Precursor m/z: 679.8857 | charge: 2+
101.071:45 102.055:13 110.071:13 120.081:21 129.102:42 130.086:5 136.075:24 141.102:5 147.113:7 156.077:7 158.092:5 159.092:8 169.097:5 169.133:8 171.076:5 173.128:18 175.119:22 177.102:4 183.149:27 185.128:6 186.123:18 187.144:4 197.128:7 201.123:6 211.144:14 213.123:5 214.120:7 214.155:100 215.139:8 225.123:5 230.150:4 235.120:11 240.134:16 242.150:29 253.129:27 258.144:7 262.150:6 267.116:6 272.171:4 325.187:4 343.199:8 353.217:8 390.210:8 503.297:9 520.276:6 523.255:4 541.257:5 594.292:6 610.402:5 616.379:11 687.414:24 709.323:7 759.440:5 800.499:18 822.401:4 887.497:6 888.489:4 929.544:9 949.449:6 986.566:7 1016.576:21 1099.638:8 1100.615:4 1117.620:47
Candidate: [+57.0215]-ALTSEIALLQSR
Probability: 60%
Precursor neutral mass: 1357.757 Da
What each peak is:
m/z 214.155: a2
m/z 1117.620: y10
m/z 101.071: a1
m/z 242.150: b2
m/z 687.414: y6
m/z 175.119: y1
m/z 1016.576: y9
m/z 800.499: y7
m/z 102.055: E immonium
m/z 616.379: y5
m/z 503.297: y4
m/z 929.544: y8
m/z 343.199: b3
m/z 390.210: y3
m/z 215.139: internal-LT
m/z 197.128: internal-LT-H2O
m/z 185.128: internal-IA
m/z 262.150: y2
m/z 541.257: b5-H2O
m/z 158.092: y1-NH3
m/z 187.144: internal-LT-CO
m/z 325.187: b3-H2O

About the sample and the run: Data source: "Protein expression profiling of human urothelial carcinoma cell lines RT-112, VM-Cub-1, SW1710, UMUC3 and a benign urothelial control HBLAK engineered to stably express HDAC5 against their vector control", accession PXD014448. Species of origin: Homo sapiens. The sample: strain: HBLAK; material: cultured cells; genotype: empty vector control; health: benign urothelial; medium: CnT-Prime epithelial culture medium. Digestion: trypsin. Run on Q Exactive, fragmented with HCD.